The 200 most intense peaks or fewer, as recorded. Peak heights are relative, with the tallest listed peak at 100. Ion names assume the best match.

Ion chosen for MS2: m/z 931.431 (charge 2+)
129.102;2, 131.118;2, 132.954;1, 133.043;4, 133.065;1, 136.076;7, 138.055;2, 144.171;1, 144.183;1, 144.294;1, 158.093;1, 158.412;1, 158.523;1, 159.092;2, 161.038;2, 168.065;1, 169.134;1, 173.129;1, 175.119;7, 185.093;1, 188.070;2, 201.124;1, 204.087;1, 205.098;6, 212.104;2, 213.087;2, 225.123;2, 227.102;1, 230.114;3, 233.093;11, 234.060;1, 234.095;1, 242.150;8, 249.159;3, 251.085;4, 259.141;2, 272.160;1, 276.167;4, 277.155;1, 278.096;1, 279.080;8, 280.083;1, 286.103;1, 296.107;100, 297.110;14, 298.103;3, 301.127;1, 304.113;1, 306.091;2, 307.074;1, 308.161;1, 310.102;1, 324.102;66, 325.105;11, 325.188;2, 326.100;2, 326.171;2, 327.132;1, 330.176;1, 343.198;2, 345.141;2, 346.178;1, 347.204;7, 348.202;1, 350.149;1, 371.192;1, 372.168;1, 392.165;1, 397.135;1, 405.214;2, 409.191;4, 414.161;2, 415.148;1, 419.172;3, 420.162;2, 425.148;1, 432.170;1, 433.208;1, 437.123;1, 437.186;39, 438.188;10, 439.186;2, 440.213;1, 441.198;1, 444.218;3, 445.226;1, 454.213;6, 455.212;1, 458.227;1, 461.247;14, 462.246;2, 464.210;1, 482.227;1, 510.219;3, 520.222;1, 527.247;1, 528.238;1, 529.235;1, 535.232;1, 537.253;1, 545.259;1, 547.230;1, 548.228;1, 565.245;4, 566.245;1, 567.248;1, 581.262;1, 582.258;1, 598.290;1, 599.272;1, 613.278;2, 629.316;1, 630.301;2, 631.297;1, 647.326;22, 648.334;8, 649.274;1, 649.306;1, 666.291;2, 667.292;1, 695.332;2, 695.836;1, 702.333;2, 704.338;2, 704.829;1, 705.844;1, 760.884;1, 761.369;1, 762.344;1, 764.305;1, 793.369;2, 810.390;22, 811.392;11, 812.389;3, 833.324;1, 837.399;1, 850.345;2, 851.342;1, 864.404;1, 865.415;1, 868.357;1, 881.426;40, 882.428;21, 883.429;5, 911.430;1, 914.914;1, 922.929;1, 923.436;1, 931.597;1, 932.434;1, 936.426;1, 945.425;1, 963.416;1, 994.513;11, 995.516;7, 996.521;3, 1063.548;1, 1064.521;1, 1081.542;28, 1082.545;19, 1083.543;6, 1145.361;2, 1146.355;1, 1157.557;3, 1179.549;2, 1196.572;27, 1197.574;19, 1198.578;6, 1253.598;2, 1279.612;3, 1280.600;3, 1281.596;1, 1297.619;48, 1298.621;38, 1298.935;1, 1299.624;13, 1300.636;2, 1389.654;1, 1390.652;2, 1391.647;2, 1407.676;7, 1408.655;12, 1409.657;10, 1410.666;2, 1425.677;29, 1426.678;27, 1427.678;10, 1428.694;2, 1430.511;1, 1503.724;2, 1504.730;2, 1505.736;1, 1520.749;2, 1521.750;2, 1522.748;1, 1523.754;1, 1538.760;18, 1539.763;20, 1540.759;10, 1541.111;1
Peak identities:
* 133.043 = a1
* 136.076 = immonium Y
* 158.093 = y1-NH3
* 159.092 = immonium W
* 173.129 = internal-SI-CO
* 175.119 = y1
* 201.124 = internal-SI
* 212.104 = internal-QT-H2O
* 230.114 = internal-QT
* 242.150 = internal-LQ
* 249.159 = internal-YL-CO
* 259.141 = y2-NH3
* 272.160 = internal-SIA
* 276.167 = y2
* 277.155 = internal-YL
* 286.103 = internal-TDS-H2O
* 296.107 = a2
* 297.110 = a2 isotope
* 301.127 = internal-WN
* 304.113 = internal-TDS
* 306.091 = b2-H2O
* 324.102 = b2
* 325.105 = b2 isotope
* 325.188 = internal-LQT-H2O
* 327.132 = internal-QTD-H2O
* 330.176 = y3-NH3
* 343.198 = internal-LQT
* 345.141 = internal-QTD
* 347.204 = y3
* 350.149 = internal-YW
* 372.168 = internal-WNA
* 405.214 = internal-YLQ
* 409.191 = a3
* 419.172 = b3-H2O
* 432.170 = internal-QTDS
* 437.186 = b3
* 438.188 = b3 isotope
* 444.218 = y4-NH3
* 445.226 = y4-NH3 isotope
* 458.227 = internal-LQTD
* 461.247 = y4
* 462.246 = y4 isotope
* 535.232 = internal-AYWN
* 537.253 = a4
* 547.230 = b4-H2O
* 565.245 = b4
* 566.245 = b4 isotope
* 567.248 = b4 2nd isotope
* 629.316 = y5-H2O
* 630.301 = y5-NH3
* 647.326 = y5
* 648.334 = y5 isotope
* 666.291 = b5
* 667.292 = b5 isotope
* 704.338 = y12-H2O++
* 704.829 = y12-NH3++
* 760.884 = y13-H2O++
* 761.369 = y13-NH3++
* 793.369 = y6-NH3
* 810.390 = y6
* 811.392 = y6 isotope
* 812.389 = y6 2nd isotope
* 850.345 = b7-H2O
* 851.342 = b7-H2O isotope
* 864.404 = y7-NH3
* 865.415 = y7-NH3 isotope
* 868.357 = b7
* 881.426 = y7
* 882.428 = y7 isotope
* 883.429 = y7 2nd isotope
* 963.416 = b8-H2O
* 994.513 = y8
* 995.516 = y8 isotope
* 996.521 = y8 2nd isotope
* 1064.521 = y9-NH3
* 1081.542 = y9
* 1082.545 = y9 isotope
* 1083.543 = y9 2nd isotope
* 1179.549 = y10-NH3
* 1196.572 = y10
* 1197.574 = y10 isotope
* 1198.578 = y10 2nd isotope
* 1279.612 = y11-H2O
* 1280.600 = y11-NH3
* 1281.596 = y11-NH3 isotope
* 1297.619 = y11
* 1298.621 = y11 isotope
* 1299.624 = y11 2nd isotope
* 1300.636 = y11 3rd isotope
* 1407.676 = y12-H2O
* 1408.655 = y12-NH3
* 1409.657 = y12-NH3 isotope
* 1410.666 = y12-NH3 2nd isotope
* 1425.677 = y12
* 1426.678 = y12 isotope
* 1427.678 = y12 2nd isotope
* 1428.694 = y12 3rd isotope
* 1520.749 = y13-H2O
* 1521.750 = y13-H2O isotope
* 1522.748 = y13-H2O 2nd isotope
* 1523.754 = y13-H2O 3rd isotope
* 1538.760 = y13
* 1539.763 = y13 isotope
* 1540.759 = y13 2nd isotope
Likeliest peptide: C(cam)YLQTDSIAYWNATR, probability 0.99
Matched intensity: 87%
Cleavages seen: 13 of 14
Organism: Homo sapiens
Neutral mass: 1860.847 Da
Stretches of unproven order: C1-Y2

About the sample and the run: Material from Homo sapiens was analysed. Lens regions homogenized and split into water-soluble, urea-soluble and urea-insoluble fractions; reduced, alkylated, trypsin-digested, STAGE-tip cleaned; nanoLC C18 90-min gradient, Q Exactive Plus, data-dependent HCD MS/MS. Recorded for this sample: material: lens fiber cells; extract: urea-insoluble fraction. The peptides result from digestion with trypsin. Ion dissociation was performed by HCD.